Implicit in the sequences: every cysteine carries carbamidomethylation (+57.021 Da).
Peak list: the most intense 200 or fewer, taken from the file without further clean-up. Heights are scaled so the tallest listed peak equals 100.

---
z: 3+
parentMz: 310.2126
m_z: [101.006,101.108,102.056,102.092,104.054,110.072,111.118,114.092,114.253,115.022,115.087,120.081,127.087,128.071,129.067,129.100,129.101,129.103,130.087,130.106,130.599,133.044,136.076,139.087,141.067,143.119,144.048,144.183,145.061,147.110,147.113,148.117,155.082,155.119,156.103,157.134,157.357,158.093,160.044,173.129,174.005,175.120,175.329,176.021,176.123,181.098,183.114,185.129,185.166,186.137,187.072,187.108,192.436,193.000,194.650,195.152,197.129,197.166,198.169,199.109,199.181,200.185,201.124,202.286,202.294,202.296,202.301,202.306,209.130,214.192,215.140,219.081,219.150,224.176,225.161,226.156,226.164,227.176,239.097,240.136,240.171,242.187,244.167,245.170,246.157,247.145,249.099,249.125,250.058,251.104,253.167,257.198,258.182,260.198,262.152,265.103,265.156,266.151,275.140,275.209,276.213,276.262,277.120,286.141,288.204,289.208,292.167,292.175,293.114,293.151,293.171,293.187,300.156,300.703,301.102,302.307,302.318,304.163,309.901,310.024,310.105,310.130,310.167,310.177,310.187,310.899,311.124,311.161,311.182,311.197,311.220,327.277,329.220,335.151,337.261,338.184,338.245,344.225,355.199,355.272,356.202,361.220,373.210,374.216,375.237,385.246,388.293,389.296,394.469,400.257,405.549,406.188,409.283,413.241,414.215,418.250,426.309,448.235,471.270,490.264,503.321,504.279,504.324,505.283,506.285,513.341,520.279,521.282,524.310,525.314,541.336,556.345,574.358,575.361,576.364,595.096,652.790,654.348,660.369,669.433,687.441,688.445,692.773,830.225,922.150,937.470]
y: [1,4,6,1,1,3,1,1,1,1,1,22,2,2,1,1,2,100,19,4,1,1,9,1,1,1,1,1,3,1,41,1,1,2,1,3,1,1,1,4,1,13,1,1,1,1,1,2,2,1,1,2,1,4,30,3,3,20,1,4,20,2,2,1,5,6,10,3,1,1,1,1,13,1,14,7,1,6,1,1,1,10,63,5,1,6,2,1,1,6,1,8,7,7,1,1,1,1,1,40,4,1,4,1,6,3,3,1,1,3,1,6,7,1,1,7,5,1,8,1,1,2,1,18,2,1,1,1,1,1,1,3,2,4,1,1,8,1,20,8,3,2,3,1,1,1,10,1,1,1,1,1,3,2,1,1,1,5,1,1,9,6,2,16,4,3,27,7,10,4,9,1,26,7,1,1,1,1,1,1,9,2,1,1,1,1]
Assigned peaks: {"147.113": "y(1)", "275.209": "y(2)", "388.293": "y(3)", "194.650": "y(3)(2+)", "503.321": "y(4)", "574.358": "y(5)", "687.441": "y(6)", "344.225": "y(6)(2+)", "242.187": "b(2)", "355.272": "b(3)", "426.309": "b(4)", "541.336": "b(5)", "129.103": "y(1)-H2O", "130.087": "y(1)-NH3", "257.198": "y(2)-H2O", "258.182": "y(2)-NH3", "186.137": "y(3)-NH3(2+)", "556.345": "y(5)-H2O", "669.433": "y(6)-H2O", "224.176": "b(2)-H2O", "225.161": "b(2)-NH3", "337.261": "b(3)-H2O", "338.245": "b(3)-NH3", "409.283": "b(4)-NH3", "524.310": "b(5)-NH3", "101.108": "a(1)", "214.192": "a(2)", "327.277": "a(3)", "513.341": "a(5)", "300.156": "int(IAD)", "413.241": "int(IIAD)", "130.106": "y(1)-H2O M+1", "148.117": "y(1) M+1", "195.152": "y(3)(2+) M+1", "226.164": "b(2)-NH3 M+1", "276.213": "y(2) M+1", "389.296": "y(3) M+1", "504.324": "y(4) M+1", "525.314": "b(5)-NH3 M+1", "575.361": "y(5) M+1", "576.364": "y(5) M+2", "688.445": "y(6) M+1"}
First choice: KIIADIKK
P(correct): 99%
Elemental formula: C43H81N11O11 | Calculated monoisotopic mass: 927.6117 Da | Explained intensity: 45% | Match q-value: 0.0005 | From protein: Charged multivesicular body protein 2A (CHMP2A, Q3T0U5) | Taxon: Bos taurus | Residues whose order the peaks leave open: K1-I2

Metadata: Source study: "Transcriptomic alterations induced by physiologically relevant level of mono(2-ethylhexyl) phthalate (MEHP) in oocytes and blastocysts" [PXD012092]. organism=Bos taurus. Pooled oocytes lysed in 8 M urea, reduced, alkylated, trypsin digested, desalted on Oasis HLB; nanoAcquity UPLC with a T3 HSS C18 column and a 155 min gradient; Q Exactive HF, DDA Top20. Conditions of this sample: material: in vitro matured oocytes (pool of 200). The protein sample was treated with trypsin for digestion.